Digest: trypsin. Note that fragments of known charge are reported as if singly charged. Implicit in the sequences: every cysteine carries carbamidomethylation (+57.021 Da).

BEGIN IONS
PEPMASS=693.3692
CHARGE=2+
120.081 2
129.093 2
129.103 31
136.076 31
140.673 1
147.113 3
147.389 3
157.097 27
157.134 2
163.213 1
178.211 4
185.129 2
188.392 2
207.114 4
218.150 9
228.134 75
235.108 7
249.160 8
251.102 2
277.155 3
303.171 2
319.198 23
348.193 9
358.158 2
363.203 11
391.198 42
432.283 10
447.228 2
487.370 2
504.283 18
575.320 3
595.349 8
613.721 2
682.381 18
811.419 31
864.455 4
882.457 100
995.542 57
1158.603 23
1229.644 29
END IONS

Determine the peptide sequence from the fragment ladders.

The precursor is at m/z 693.3692, its charge is 2+, and its neutral mass is 1384.724 Da.

The y series goes from the C-terminus, and its starting value is water plus a proton (19.018):
y1 147.113: +128.095 = K
y2 218.150: +71.037 = A
y3 319.198: +101.048 = T
y4 432.283: +113.085 = L/I
y5 595.349: +163.066 = Y
y6 682.381: +87.032 = S
y7 811.419: +129.038 = E
y8 882.457: +71.038 = A
y9 995.542: +113.085 = L/I
y10 1158.603: +163.061 = Y
y11 1229.644: +71.041 = A
Going from the last y ion to the whole peptide (MH+): 156.09 = possibly R, or G + V (order not shown)

b ladder from the N-terminus, baseline proton = 1.007:
b(n) 157.097: +156.090 = possibly R, or G + V (order not shown)
b(n) 228.134: +71.037 = A
b(n) 391.198: +163.064 = Y
b(n) 504.283: +113.085 = L/I
b(n) 575.320: +71.037 = A

These singly charged ions give only part of the sequence: <156.090>AYLAESYLTAK. Mass does not tell L from I, so L stands for either.

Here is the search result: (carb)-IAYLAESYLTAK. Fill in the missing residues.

- (carb)-I: calculated 156.090, observed 156.090
Whole peptide: calculated 1384.724 Da, measured 1384.724.

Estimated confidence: very likely, 90%
Peak identities: 129.103 is a1, 136.076 is Imm-Y, 147.113 is y1, 157.097 is b1, 157.134 is internal-LA-CO, 185.129 is internal-LA, 207.114 is internal-AY-CO, 218.150 is y2, 228.134 is b2, 235.108 is internal-AY, 249.160 is internal-YL-CO, 251.102 is internal-SY, 277.155 is internal-YL, 319.198 is y3, 348.193 is internal-AYL, 363.203 is a3, 391.198 is b3, 432.283 is y4, 504.283 is b4, 575.320 is b5, 595.349 is y5, 682.381 is y6, 811.419 is y7, 864.455 is y8-H2O, 882.457 is y8, 995.542 is y9, 1158.603 is y10, 1229.644 is y11